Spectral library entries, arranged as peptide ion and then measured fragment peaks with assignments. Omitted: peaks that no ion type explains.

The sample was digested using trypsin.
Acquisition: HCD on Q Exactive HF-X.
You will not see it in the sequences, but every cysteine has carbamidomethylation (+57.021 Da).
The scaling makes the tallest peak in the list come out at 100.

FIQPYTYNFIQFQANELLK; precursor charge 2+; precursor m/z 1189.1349
[101.0726] 75 = immonium Q
[120.0823] 39 = immonium F
[129.1036] 12 = y1-18
[136.0775] 20 = immonium Y
[147.1149] 22 = y1
[233.1680] 100 = a2
[260.1996] 19 = y2
[261.1628] 62 = b2
[344.1636] 14 = int. PYT-18
[357.1798] 30 = int. NEL
[362.1752] 25 = int. PYT
[373.2854] 14 = y3
[389.2259] 69 = b3
[470.2649] 23 = int. NELL
[502.3298] 11 = y4
[616.3745] 15 = y5
[639.2896] 14 = int. PYTYN
[687.4166] 33 = y6
[786.3568] 16 = int. PYTYNF
[815.4761] 25 = y7
[962.5464] 64 = y8
[995.0213] 62 = y16^2
[1050.0466] 45 = y17-18^2
[1073.5859] 23 = y9-17
[1090.6033] 58 = y9
[1174.5619] 10 = b9
[1203.6890] 55 = y10
[1350.7603] 33 = y11
[1464.7952] 42 = y12
[1627.8577] 29 = y13
[1728.9319] 22 = y14
[1989.0288] 36 = y16
Confidence in the match: 99%

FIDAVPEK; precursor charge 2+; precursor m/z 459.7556
[102.0567] 5 = immonium E
[120.0826] 68 = immonium F
[129.1041] 28 = y1-18
[130.0882] 9 = y1-17
[147.1148] 30 = y1
[233.1680] 62 = a2
[258.1477] 100 = y2-18
[261.1632] 7 = b2
[286.1441] 3 = int. DAV
[300.1595] 2 = int. IDA
[355.2011] 4 = y3-18
[373.2129] 72 = y3
[376.1937] 3 = b3
[399.2323] 2 = int. IDAV
[472.2867] 3 = y4
[543.3214] 5 = y5
[658.3488] 34 = y6
[771.4376] 5 = y7
Confidence in the match: 95%

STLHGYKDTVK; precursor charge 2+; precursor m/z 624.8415
[110.0731] 45 = immonium H
[129.1042] 71 = y1-18
[130.0880] 55 = y1-17
[136.0770] 21 = immonium Y
[147.1148] 100 = y1
[161.0932] 8 = a2
[189.0890] 13 = b2
[246.1833] 10 = y2
[284.1643] 15 = b3-18
[347.2315] 26 = y3
[411.2423] 18 = a4
[439.2319] 24 = b4
[462.2619] 12 = y4
[464.2234] 16 = int. GYKD
[465.2442] 14 = y8-18^2
[474.2565] 77 = y8^2
[496.2512] 8 = b5
[502.2542] 12 = b9^2
[530.7977] 37 = y9^2
[590.3591] 10 = y5
[615.8382] 33 = prec-18^2
[659.3209] 10 = b6
[753.4249] 10 = y6
[810.4465] 57 = y7
[902.4523] 11 = b8
[947.5093] 24 = y8
[1102.5707] 16 = b10
Confidence in the match: 99%

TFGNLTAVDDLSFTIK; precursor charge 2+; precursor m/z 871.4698
[120.0825] 19 = immonium F
[129.1043] 14 = y1-18
[130.0877] 8 = y1-17
[147.1147] 23 = y1
[221.1313] 97 = a2
[242.1893] 9 = y2-18
[249.1265] 44 = b2
[260.1996] 8 = y2
[285.1594] 10 = int. GNL
[288.1383] 7 = b3-18
[306.1479] 14 = b3
[319.1462] 12 = int. FGN
[343.2406] 9 = y3-18
[361.2487] 17 = y3
[386.2080] 7 = int. GNLT
[403.1633] 9 = b4-17
[420.1928] 29 = b4
[505.2856] 13 = a5
[508.3235] 11 = y4
[515.2695] 13 = b5-18
[516.2524] 17 = b5-17
[533.2797] 27 = b5
[595.3533] 23 = y5
[616.3191] 10 = b6-18
[708.4435] 17 = y6
[823.4677] 13 = y7
[938.4946] 52 = y8
[1037.5637] 51 = y9
[1108.6034] 67 = y10
[1209.6503] 100 = y11
[1322.7394] 19 = y12
[1493.7997] 20 = y14
Confidence in the match: 99%

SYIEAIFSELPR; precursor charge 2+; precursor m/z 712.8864
[102.0570] 3 = immonium E
[120.0826] 8 = immonium F
[136.0775] 15 = immonium Y
[158.0946] 3 = y1-17
[175.1212] 15 = y1
[201.0891] 5 = int. EA
[215.1419] 14 = int. IE-28
[223.1108] 78 = a2
[243.1369] 28 = int. IE
[249.1633] 4 = int. YI-28
[251.1059] 91 = b2
[255.1485] 7 = y2-17
[272.1751] 32 = y2
[277.1588] 4 = int. YI
[346.1798] 7 = b3-18
[364.1928] 21 = b3
[385.2600] 19 = y3
[461.2479] 3 = int. EAIF
[475.2257] 9 = b4-18
[477.2401] 4 = int. YIEA
[493.2352] 11 = b4
[514.3063] 12 = y4
[536.2797] 6 = a5
[546.2620] 13 = b5-18
[564.2765] 23 = b5
[601.3374] 41 = y5
[677.3541] 6 = b6
[748.4085] 100 = y6
[861.4937] 58 = y7
[932.5320] 66 = y8
[1061.5779] 73 = y9
[1174.6628] 23 = y10
Confidence in the match: 99%